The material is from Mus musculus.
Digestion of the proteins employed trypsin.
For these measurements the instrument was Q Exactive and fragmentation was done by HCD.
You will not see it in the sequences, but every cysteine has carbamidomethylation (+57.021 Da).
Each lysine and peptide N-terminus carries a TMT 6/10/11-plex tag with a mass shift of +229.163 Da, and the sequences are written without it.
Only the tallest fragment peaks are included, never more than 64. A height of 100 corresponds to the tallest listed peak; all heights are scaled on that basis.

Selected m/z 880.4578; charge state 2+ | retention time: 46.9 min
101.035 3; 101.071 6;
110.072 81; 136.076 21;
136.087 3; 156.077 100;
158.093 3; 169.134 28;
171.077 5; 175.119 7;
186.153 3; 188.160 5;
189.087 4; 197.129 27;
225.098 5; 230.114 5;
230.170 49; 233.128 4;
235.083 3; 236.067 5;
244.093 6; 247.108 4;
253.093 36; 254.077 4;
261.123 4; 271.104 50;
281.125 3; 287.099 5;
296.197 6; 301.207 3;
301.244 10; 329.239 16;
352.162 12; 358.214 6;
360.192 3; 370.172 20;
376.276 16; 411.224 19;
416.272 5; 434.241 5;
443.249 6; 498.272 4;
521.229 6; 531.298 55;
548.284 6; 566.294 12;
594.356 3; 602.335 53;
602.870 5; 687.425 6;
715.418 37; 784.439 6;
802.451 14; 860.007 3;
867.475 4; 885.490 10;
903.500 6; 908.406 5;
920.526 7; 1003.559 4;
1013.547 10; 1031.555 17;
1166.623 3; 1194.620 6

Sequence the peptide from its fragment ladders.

With a charge of 2+, the precursor at m/z 880.4578 amounts to 1758.901 Da as a neutral molecule.

y fragments, read from the C-terminus, starting with one water and one proton (19.018):
y1 156.077: +137.059 = H
y2 271.104: +115.027 = D
y3 370.172: +99.068 = V
y5 566.294: +196.122 = maybe P + V; order not shown
Last y -> MH+ (whole peptide): 1193.61 = a stretch that the mass alone does not identify

Stepping through the b ions from the N-terminus, beginning from a proton (1.007):
b1 329.239: +328.232 = V with the terminal +229.16
b2 416.272: +87.033 = S
b3 531.298: +115.026 = D
b4 602.335: +71.037 = A
b5 715.418: +113.083 = L/I
b6 802.451: +87.033 = S
b7 903.500: +101.049 = T
b8 1031.555: +128.055 = Q
b9 1194.620: +163.065 = Y

Combined: VSDALSTQY<gap 196.122>VDH. These steps give only the mass of each gap. L is written for L/I.

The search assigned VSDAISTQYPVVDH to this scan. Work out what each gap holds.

PV weighs 196.121, for the gap of 196.122.
Its calculated mass is 1758.899 Da, and the precursor gives 1758.901.

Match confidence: 99%
Fragment ions:
  156.077 y1
  110.072 imm. H
  531.298 b3
  602.335 b4
  271.104 y2
  230.170 whole tag
  715.418 b5
  253.093 y2-H2O
  169.134 int(PV-CO)
  197.129 int(PV)
  136.076 imm. Y
  370.172 y3
  411.224 int(PVVD)
  1031.555 b8
  329.239 b1
  802.451 b6
  566.294 y5
  352.162 y3-H2O
  885.490 b7-H2O
  1013.547 b8-H2O
  301.244 a1
  296.197 int(PVV)
  784.439 b6-H2O
  687.425 a5
  1194.620 b9
  903.500 b7
  101.071 imm. Q
  548.284 y5-H2O
  416.272 b2
  230.114 int(TQ)
  171.077 int(ST-H2O)
  261.123 int(YP)
  189.087 int(ST)
  233.128 int(YP-CO)
  1003.559 a8
  1166.623 a9
  360.192 int(YPV)